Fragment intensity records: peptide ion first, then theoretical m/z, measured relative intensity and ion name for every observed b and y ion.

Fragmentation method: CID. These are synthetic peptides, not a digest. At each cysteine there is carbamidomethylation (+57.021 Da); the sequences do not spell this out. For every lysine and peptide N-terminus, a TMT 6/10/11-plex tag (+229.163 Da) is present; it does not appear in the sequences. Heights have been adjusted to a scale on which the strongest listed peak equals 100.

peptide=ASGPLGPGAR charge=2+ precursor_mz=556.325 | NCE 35
(937.530 36%) b9
(866.493 19%) b8
(811.442 73%) y9
(809.472 1%) b7
(724.410 37%) y8
(712.419 100%) b6
(667.389 24%) y7
(655.398 74%) b5
(570.336 4%) y6
(542.314 20%) b4
(457.252 23%) y5
(445.261 28%) b3
(400.230 13%) y4
(388.239 26%) b2
(362.709 1%) y8++
(334.198 1%) y7++
(303.178 1%) y3
(301.207 33%) b1
(285.672 4%) y6++
(246.156 3%) y2
(229.130 5%) y5++
(175.119 13%) y1

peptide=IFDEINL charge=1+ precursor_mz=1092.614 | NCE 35
(961.519 64%) b6
(847.476 89%) b5
(750.367 1%) y6
(734.392 100%) b4
(605.350 99%) b3
(490.323 12%) b2
(343.254 9%) b1

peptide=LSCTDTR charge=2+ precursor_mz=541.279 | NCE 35
(907.439 2%) b6
(806.392 100%) b5
(739.304 26%) y6
(691.365 2%) b4
(652.272 2%) y5
(590.317 1%) b3
(430.286 1%) b2
(343.254 2%) b1
(276.167 70%) y2
(175.119 2%) y1